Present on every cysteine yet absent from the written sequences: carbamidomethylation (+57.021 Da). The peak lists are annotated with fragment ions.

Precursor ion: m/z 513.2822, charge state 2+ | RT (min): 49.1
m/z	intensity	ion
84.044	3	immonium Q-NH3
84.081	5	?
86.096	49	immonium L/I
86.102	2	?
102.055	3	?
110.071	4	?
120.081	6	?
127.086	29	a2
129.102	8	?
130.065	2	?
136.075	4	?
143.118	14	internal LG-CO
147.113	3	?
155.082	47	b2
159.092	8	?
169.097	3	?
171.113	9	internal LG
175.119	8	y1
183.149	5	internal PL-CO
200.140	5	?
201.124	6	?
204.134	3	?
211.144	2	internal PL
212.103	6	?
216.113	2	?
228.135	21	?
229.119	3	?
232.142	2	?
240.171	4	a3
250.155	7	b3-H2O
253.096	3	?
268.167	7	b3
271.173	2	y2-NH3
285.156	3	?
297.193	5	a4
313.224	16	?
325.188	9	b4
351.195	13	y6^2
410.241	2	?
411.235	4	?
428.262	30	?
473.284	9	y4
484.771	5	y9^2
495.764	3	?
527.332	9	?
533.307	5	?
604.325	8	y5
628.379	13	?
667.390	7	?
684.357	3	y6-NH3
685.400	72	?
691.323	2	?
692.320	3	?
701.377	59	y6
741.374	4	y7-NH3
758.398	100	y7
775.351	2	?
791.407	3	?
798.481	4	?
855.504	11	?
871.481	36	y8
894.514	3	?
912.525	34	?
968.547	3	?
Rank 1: GPLGPMGQIR, 99%
Modified residues: none; Theoretical neutral mass: 1024.5488 Da; Mass error: +1.0 ppm; Cleavages seen: 7 of 9; Source protein: K Homology domain-containing protein (TGME49_241170, S8FAG1); Organism: Toxoplasma gondii; Observed mass: 1024.550 Da; Order not shown by the fragments: G7-I9

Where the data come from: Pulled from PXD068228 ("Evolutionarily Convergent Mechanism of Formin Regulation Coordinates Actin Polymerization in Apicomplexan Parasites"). The sample was sourced from Toxoplasma gondii ME49. Recorded for this sample: strain: ME49; extract: in-gel tryptic digest. The peptides come from proteins digested with trypsin. Measurements were performed with Orbitrap Eclipse as the instrument.